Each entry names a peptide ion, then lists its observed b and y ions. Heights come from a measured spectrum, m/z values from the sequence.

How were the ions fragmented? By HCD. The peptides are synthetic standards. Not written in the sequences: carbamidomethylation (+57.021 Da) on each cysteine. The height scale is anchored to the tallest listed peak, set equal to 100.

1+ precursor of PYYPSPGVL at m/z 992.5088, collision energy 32
231.170(5) (y2);
261.123(40) (b2);
288.192(2) (y3);
385.245(100) (y4);
424.187(27) (b3);
472.277(10) (y5);
521.239(10) (b4);
569.329(38) (y6);
608.271(11) (b5);
732.393(17) (y7);
861.414(5) (b8)

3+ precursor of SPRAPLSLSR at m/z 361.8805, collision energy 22
175.119(4) (y1);
188.121(3) (y3^2);
206.619(4) (b4^2);
231.637(6) (y4^2);
255.145(48) (b5^2);
262.151(23) (y2);
311.687(10) (b6^2);
336.706(2) (y6^2);
355.203(6) (b7^2);
375.235(25) (y3);
412.230(43) (b4);
450.275(4) (y8^2);
462.267(100) (y4);
498.801(9) (y9^2);
509.283(2) (b5);
575.351(7) (y5);
622.367(15) (b6);
709.399(6) (b7)

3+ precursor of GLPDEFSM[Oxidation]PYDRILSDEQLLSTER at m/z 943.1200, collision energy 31
171.113(5) (b2);
175.119(22) (y1);
304.162(2) (y2);
405.209(5) (y3);
492.241(20) (y4);
605.325(17) (y5);
718.409(12) (y6);
780.423(30) (y13^2);
837.936(4) (y14^2);
846.468(14) (y7);
919.468(6) (y15^2);
967.995(100) (y16^2);
975.511(24) (y8);
1041.512(13) (y17^2);
1085.028(28) (y18^2);
1090.537(9) (y9);
1158.562(18) (y19^2);
1177.570(18) (y10);
1223.084(14) (y20^2);
1280.597(14) (y21^2);
1290.654(8) (y11);
1329.124(11) (y22^2);
1403.738(2) (y12)

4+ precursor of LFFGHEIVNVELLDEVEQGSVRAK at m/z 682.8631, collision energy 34
147.113(10) (y1);
218.150(8) (y2);
261.160(34) (b2);
309.190(2) (y6^2);
366.179(5) (b6^2);
373.219(3) (y7^2);
374.251(19) (y3);
408.228(2) (b3);
422.721(3) (b7^2);
437.741(7) (y8^2);
472.255(5) (b8^2);
487.275(15) (y9^2);
529.277(18) (b9^2);
551.796(27) (y10^2);
560.352(18) (y5);
578.811(10) (b10^2);
602.309(12) (b5);
609.310(72) (y11^2);
617.373(85) (y6);
643.332(5) (b11^2);
665.852(82) (y12^2);
699.874(2) (b12^2);
722.394(74) (y13^2);
731.351(60) (b6);
745.432(68) (y7);
755.401(6) (y20^3);
756.417(5) (b13^2);
774.408(2) (y21^3);
786.915(57) (y14^2);
823.431(8) (y22^3);
836.449(17) (y15^2);
844.435(60) (b7);
861.446(1) (b23^3);
872.454(5) (y23^3);
874.474(100) (y8);
878.451(2) (b15^2);
893.471(19) (y16^2);
943.005(5) (y17^2);
943.504(49) (b8);
973.543(40) (y9);
999.547(4) (y18^2);
1057.547(58) (b9);
1064.068(4) (y19^2);
1102.585(21) (y10);
1156.615(10) (b10);
1217.612(47) (y11);
1285.658(12) (b11);
1330.696(18) (y12);
1398.742(2) (b12);
1443.780(6) (y13);
1572.823(3) (y14)

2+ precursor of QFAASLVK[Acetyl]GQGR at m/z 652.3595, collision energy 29
175.119(4) (y1);
232.140(16) (y2);
276.134(38) (b2);
343.701(4) (y6^2);
347.171(35) (b3);
360.199(7) (y3);
400.243(3) (y7^2);
417.220(81) (y4);
418.208(11) (b4);
443.759(4) (y8^2);
479.277(4) (y9^2);
505.241(4) (b5);
587.326(89) (y5);
588.330(12) (y11^2);
618.325(4) (b6);
686.394(89) (y6);
717.393(3) (b7);
799.478(48) (y7);
886.510(100) (y8);
887.499(20) (b8);
957.548(65) (y9);
1028.585(100) (y10);
1175.653(7) (y11)

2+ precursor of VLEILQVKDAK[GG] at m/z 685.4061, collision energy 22
213.160(47) (b2);
261.156(51) (y1);
332.193(18) (y2);
342.202(73) (b3);
447.220(18) (y3);
455.286(57) (b4);
514.809(9) (y8^2);
568.370(39) (b5);
575.315(51) (y4);
579.330(53) (y9^2);
635.872(15) (y10^2);
674.383(69) (y5);
696.429(35) (b6);
795.497(27) (b7);
802.442(94) (y6);
915.526(100) (y7);
1028.610(48) (y8);
1038.619(17) (b9);
1109.656(48) (b10);
1157.652(41) (y9)

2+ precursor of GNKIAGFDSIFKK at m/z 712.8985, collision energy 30
147.113(14) (y1);
275.208(14) (y2);
300.167(44) (b3);
413.251(34) (b4);
422.276(22) (y3);
484.288(14) (b5);
535.360(3) (y4);
541.309(3) (b6);
622.392(16) (y5);
684.388(16) (y12^2);
688.378(3) (b7);
737.419(11) (y6);
803.405(4) (b8);
884.488(11) (y7);
941.509(58) (y8);
1003.521(5) (b10);
1012.546(100) (y9);
1125.630(76) (y10);
1150.589(5) (b11)

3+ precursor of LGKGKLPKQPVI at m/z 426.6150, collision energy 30
132.102(64) (y1);
171.113(8) (b2);
231.170(6) (y2);
242.666(2) (b5^2);
299.208(29) (b3);
328.223(10) (y3);
341.218(11) (y6^2);
347.734(2) (b7^2);
356.229(6) (b4);
411.782(24) (b8^2);
456.282(2) (y4);
461.808(2) (y8^2);
475.811(100) (b9^2);
484.324(32) (b5);
490.319(2) (y9^2);
524.337(40) (b10^2);
554.366(2) (y10^2);
573.872(44) (b11^2);
582.877(14) (y11^2);
584.377(2) (y5);
597.408(18) (b6);
681.429(12) (y6);
694.461(1) (b7);
822.556(2) (b8);
950.615(5) (b9)

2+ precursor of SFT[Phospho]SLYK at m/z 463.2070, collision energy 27
147.113(85) (y1);
235.108(87) (b2);
310.176(100) (y2);
416.122(22) (b3);
419.691(50) (y6^2);
423.260(22) (y3);
510.292(73) (y4);
691.306(68) (y5);
838.375(13) (y6)